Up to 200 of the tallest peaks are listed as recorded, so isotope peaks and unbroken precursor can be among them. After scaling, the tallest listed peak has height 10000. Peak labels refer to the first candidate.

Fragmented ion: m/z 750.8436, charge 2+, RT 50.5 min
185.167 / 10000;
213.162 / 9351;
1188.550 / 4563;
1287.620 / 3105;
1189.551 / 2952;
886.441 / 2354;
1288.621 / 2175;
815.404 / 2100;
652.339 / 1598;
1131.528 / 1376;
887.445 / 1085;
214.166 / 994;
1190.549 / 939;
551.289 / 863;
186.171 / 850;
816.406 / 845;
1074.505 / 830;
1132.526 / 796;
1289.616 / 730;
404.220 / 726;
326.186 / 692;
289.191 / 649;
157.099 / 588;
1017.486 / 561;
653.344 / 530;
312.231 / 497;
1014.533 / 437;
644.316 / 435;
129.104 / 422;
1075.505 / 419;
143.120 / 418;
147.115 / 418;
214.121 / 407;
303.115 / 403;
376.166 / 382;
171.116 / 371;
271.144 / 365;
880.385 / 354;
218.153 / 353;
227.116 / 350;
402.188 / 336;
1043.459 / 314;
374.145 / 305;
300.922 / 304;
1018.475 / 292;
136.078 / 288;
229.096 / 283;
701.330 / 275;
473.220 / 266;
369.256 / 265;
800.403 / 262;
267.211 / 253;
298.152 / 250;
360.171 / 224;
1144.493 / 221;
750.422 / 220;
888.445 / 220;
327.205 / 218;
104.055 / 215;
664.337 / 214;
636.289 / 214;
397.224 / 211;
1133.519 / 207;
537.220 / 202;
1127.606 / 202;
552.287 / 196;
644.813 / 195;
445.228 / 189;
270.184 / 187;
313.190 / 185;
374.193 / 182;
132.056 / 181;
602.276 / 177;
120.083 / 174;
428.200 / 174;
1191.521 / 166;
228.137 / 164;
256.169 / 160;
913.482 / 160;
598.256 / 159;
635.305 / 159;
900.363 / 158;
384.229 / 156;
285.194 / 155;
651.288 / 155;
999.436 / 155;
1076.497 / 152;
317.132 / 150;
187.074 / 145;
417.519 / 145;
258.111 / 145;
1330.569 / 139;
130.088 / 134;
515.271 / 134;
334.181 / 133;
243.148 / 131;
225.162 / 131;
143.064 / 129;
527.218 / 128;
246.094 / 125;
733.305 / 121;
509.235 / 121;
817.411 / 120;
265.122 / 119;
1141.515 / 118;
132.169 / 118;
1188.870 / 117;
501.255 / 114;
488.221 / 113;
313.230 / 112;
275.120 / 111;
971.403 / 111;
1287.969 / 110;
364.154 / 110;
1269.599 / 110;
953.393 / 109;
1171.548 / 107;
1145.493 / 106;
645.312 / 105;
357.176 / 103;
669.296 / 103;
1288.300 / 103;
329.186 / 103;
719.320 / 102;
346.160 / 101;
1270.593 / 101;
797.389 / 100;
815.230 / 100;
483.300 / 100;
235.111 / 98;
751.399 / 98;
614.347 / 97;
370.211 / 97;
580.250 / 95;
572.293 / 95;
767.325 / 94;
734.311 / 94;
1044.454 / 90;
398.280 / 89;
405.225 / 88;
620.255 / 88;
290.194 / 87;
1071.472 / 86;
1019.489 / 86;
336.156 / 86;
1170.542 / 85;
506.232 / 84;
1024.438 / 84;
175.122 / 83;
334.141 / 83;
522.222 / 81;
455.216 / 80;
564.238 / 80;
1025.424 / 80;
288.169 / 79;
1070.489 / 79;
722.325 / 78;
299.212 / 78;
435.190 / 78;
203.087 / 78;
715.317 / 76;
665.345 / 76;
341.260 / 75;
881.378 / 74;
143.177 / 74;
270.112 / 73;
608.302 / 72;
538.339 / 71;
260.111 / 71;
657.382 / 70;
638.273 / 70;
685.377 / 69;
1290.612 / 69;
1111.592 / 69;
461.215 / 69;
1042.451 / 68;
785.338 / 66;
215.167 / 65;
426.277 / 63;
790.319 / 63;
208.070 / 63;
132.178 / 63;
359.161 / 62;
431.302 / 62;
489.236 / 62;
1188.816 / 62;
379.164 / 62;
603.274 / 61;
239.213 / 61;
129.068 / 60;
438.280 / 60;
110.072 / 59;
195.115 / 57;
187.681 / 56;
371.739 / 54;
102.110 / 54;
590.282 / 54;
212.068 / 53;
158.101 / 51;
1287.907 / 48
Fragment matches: 104.055 [immonium M]; 110.072 [immonium H]; 120.083 [immonium F]; 136.078 [immonium Y]; 143.120 [a2]; 171.116 [b2]; 228.137 [b3]; 329.186 [a4]; 357.176 [b4]; 360.171 [y3]; 488.221 [y4]; 522.222 [y8^2]; 564.238 [y9-NH3^2]; 602.276 [y5]; 603.274 [y5 iso1]; 733.305 [y6]; 734.311 [y6 iso1]; 880.385 [y7]; 1043.459 [y8]; 1044.454 [y8 iso1]; 1141.515 [b10]; 1144.493 [y9]; 1145.493 [y9 iso1]; 1330.569 [y11]
Candidate peptides:
- VAGETYFMNQHGF - 90%
Modified residues: none | Calculated mass: 1499.6503 Da | Mass error: +14.8 ppm | Bond coverage: 9 of 12 | Peptide ends: one end was not made by the enzyme

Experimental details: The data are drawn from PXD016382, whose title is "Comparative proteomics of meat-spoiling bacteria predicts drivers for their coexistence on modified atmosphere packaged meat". The sample: material: bacterial cells; medium: meat simulation medium; time: exponential growth phase. Protein digestion was performed with trypsin. The mass spectrometer used was Q Exactive HF-X, with HCD as the fragmentation method.